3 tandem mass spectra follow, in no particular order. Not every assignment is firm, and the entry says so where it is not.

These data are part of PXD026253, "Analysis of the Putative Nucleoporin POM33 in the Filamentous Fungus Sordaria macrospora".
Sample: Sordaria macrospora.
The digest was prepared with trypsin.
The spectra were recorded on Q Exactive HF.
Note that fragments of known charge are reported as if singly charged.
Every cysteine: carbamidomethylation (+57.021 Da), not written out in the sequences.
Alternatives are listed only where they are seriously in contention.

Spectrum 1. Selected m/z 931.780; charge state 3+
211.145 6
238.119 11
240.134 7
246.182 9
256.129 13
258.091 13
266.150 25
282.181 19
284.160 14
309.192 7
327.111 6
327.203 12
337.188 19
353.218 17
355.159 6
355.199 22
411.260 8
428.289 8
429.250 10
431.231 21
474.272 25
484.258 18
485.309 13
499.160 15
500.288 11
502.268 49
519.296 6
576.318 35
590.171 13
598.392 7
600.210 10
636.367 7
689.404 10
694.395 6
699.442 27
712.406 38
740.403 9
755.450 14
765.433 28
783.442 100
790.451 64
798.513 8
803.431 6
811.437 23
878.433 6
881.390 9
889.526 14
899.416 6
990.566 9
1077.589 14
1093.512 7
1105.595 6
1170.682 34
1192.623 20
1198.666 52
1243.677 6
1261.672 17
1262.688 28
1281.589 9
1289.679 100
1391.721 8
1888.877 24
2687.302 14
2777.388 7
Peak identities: nothing assigned
Peptide call: no confident match

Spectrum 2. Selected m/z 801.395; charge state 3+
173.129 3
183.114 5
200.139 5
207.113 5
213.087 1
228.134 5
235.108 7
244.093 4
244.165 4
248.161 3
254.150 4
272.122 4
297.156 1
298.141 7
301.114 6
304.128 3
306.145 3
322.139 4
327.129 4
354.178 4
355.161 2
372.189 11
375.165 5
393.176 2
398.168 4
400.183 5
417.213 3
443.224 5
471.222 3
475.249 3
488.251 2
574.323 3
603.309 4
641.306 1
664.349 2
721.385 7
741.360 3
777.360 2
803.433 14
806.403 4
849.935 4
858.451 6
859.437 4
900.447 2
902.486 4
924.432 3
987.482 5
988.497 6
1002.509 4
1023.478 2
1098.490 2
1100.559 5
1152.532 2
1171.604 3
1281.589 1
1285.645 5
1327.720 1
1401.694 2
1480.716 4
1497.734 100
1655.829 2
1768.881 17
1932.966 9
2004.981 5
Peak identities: nothing assigned
Peptide call: not identified

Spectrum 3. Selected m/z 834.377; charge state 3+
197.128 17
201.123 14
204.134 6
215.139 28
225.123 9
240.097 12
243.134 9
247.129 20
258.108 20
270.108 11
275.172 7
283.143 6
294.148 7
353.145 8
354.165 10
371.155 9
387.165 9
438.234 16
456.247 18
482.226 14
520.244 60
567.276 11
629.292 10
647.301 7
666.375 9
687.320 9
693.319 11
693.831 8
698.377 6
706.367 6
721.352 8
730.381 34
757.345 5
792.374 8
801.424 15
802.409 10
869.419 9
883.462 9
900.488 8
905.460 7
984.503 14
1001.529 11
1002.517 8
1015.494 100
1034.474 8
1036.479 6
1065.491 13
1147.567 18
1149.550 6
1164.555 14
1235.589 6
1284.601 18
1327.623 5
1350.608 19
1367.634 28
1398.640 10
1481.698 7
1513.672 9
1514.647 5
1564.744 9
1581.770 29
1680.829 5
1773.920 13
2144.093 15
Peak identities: nothing assigned
Peptide call: not identified